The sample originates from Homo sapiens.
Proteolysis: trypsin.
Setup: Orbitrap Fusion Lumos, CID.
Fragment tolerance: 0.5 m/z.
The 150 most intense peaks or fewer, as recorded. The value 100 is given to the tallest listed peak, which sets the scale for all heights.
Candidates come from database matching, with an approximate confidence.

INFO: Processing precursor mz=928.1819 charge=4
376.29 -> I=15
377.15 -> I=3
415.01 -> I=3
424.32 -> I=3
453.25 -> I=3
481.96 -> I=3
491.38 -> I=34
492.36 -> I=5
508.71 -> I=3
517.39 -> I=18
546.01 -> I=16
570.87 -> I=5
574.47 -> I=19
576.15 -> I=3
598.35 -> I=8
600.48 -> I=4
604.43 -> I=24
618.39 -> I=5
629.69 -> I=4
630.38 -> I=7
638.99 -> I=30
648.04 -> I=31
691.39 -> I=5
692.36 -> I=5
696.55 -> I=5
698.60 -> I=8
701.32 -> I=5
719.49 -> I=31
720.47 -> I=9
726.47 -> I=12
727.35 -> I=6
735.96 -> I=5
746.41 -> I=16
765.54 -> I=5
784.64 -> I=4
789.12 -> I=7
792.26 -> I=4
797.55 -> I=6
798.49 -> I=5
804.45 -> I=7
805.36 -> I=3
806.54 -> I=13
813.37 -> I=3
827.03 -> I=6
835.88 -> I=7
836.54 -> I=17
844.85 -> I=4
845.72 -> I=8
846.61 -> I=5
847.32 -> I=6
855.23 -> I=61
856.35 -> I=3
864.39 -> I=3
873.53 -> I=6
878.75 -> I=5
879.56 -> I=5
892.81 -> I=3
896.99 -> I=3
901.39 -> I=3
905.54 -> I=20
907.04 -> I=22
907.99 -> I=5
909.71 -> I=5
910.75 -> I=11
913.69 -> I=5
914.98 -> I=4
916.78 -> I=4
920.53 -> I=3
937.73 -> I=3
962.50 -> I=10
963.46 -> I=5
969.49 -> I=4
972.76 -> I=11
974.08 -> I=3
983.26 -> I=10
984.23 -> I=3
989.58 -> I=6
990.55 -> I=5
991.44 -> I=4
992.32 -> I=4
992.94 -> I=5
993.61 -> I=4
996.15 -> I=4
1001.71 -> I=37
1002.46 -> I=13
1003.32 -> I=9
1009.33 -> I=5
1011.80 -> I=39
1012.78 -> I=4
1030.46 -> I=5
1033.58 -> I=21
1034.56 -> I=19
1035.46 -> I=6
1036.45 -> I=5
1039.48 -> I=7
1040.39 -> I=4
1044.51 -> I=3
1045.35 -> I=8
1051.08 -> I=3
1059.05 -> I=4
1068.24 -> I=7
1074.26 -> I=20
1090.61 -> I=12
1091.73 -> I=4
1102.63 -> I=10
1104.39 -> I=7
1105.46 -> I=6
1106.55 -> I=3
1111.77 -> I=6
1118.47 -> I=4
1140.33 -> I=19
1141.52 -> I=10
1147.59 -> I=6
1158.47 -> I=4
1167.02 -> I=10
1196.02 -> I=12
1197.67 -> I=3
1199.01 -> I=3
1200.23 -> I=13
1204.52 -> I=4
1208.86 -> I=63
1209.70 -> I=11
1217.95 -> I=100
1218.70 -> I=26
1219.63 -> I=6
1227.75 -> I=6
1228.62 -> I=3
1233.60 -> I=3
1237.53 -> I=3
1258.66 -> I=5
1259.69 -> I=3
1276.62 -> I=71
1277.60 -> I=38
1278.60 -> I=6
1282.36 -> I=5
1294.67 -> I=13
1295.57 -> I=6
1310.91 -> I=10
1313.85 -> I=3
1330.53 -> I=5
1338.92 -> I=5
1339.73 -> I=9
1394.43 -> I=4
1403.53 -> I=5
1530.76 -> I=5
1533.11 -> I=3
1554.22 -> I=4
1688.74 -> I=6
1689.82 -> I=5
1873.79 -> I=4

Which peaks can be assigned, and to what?
y1	376.29
y1 isotope	377.15
y2	491.38
y2 isotope	492.36
b3	517.39
b9^2	546.01
b10^2	574.47
y3	604.43
b4	618.39
b11^2	638.99
y8^2	648.04
y9^2	698.60
y4	719.49
y4 isotope	720.47
b5	746.41
y11^2	806.54
y12^2	855.23
y5	905.54
b7	962.50
b7 isotope	963.46
y14^2	983.26
b18^2	1001.71
y15^2	1011.80
b8	1033.58
y6	1034.56
y6 isotope	1035.46
b9	1090.61
b9 isotope	1091.73
y17-H2O^2	1102.63
b10	1147.59
y7	1197.67
b22^2	1208.86
y19^2	1217.95
b11	1276.62
b11 isotope	1277.60
y8	1294.67
y8 isotope	1295.57
y21^2	1310.91
b15	1688.74
b15 isotope	1689.82
b17	1873.79

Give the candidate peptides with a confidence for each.
[TMT6plex]-DGDTQTDAGGEPDSLGQQPTDTPYEWDLDK[TMT6plex] (confidence 0.99)

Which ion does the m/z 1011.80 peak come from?
The ion observed at m/z 1011.80 is y15^2. It represents the last 15 residues (GQQPTDTPYEWDLDK), charge 2+.

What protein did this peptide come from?
17S U2 SnRNP complex component HTATSF1 (HTATSF1, O43719), residues 27 to 56.

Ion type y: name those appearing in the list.
y1, y2, y3, y4, y5, y6, y7, y8, y9, y11, y12, y14, y15, y19 and y21.